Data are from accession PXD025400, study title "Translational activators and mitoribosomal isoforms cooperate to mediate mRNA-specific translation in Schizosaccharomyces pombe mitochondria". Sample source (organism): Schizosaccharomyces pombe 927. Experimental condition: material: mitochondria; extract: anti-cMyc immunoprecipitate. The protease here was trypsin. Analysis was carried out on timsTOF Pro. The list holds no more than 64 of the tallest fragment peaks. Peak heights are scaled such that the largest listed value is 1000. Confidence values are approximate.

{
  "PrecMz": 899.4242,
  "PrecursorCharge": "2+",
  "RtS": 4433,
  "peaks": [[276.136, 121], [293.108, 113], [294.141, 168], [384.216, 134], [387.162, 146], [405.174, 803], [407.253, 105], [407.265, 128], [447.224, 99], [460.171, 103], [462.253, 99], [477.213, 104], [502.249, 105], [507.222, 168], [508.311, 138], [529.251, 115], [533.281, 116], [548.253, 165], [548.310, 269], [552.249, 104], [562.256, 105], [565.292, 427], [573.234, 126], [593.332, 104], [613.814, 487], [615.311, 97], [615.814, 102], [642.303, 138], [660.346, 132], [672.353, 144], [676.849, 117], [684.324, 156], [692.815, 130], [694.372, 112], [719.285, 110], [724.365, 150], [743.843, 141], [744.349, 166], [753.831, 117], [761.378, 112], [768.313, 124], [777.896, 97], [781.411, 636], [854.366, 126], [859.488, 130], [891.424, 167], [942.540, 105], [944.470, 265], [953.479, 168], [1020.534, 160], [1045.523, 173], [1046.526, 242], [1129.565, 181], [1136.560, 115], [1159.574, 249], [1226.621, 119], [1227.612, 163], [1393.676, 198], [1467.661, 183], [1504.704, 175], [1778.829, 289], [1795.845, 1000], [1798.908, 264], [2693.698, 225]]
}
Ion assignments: 407.265 -> y3; 508.311 -> y4; 694.372 -> y6; 781.411 -> y7; 944.470 -> y8; 1045.523 -> y9; 1159.574 -> y10; 1393.676 -> y12; 761.378 -> y13++; 405.174 -> b3; 552.249 -> b4; 854.366 -> b7; 1504.704 -> y13-NH3; 387.162 -> b3-H2O
Best candidate: FEQFSNTYSDATFIK
How sure: secure, 99%
Other candidates: n/a
Formula: C83H116N18O27; Theoretical neutral mass: 1796.8257 Da; Share of listed intensity explained: 28%; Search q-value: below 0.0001; Taxon: Schizosaccharomyces pombe; Precursor neutral mass: 1796.834 Da; Order taken from the database: F1-E2, D10-A11, F13-K15